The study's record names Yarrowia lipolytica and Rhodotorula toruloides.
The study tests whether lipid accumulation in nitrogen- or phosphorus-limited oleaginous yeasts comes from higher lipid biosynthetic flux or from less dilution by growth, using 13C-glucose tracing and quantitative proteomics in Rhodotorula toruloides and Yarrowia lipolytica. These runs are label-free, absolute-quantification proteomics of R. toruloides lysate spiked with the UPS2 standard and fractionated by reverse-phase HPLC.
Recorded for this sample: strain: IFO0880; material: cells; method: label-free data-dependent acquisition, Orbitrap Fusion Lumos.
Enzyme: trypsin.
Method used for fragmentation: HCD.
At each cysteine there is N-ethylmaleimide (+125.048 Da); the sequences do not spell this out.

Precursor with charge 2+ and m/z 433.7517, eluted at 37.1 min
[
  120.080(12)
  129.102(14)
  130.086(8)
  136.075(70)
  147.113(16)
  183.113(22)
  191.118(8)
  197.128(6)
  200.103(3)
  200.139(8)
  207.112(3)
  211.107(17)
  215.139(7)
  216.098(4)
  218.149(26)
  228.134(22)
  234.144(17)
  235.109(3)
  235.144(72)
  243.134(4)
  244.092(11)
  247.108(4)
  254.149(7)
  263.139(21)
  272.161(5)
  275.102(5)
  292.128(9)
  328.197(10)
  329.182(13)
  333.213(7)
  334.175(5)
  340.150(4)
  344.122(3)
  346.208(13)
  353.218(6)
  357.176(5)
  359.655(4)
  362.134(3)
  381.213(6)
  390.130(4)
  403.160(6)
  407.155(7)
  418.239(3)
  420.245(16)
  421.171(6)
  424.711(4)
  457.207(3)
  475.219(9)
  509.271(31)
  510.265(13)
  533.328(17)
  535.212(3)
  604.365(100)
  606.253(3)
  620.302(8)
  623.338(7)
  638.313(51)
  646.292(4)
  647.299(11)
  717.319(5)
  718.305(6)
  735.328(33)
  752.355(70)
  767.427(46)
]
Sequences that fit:
1. VYALSVSK (0.99)
Elemental formula: C40H67N9O12
Monoisotopic mass: 865.4909 Da
Mass error: -2.4 ppm
Explained intensity: 45%
Cleavages seen: 7 of 7
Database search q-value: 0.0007
Precursor neutral mass: 865.489 Da
Labelled peaks: 147.11 [y1]; 234.14 [y2]; 333.21 [y3]; 420.25 [y4]; 533.33 [y5]; 604.37 [y6]; 767.43 [y7]; 263.14 [b2]; 334.18 [b3]; 129.10 [y1-H2O]; 130.09 [y1-NH3]; 235.14 [a2]; 207.11 [internal-YA-CO]; 235.11 [internal-YA]; 254.15 [internal-ALS-H2O]; 272.16 [internal-ALS]; 136.08 [immonium Y]